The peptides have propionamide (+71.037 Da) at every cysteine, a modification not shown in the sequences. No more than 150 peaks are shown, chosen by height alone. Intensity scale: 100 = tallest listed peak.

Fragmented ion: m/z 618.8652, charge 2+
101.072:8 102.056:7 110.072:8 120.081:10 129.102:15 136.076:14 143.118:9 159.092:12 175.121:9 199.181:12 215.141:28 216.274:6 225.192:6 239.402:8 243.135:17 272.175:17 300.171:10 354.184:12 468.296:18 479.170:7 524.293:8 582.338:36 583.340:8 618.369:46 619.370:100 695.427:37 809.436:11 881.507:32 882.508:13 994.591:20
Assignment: EILWLNPVPR, very strong, 99%
Modifications: none
Calculated monoisotopic mass: 1235.7026 Da
Explained intensity: 50%
From protein: VWA domain containing CoxE-like protein (SAMN02745219_02809, A0A1M6K7I2)
Neutral mass: 1235.716 Da
Residues the ladder does not order: E1-I2, P7-V8
Interpreted peaks:
- 175.121: y1 +R
- 272.175: y2 +P
- 468.296: y4 +PV
- 582.338: y5 +N
- 695.427: y6 +L
- 881.507: y7 +W
- 994.591: y8 +L
- 243.135: b2 +EI
- 524.293: b4-H2O
- 102.056: a1
- 215.141: a2
- 300.171: int. LW
- 159.092: imm W
- 583.340: y5 iso1
- 882.508: y7 iso1

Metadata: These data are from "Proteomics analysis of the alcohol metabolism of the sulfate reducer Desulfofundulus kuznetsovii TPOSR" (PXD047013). The sample was prepared from Desulfofundulus sp. TPOSR. Conditions of this sample: strain: TPOSR (DSM 110707); genome: GCF_011393055.1; material: cells; treatment: lactate (20 mM) as electron donor; time: mid-exponential phase. The protease used was trypsin. Which instrument and fragmentation? Orbitrap Exploris 480 and HCD.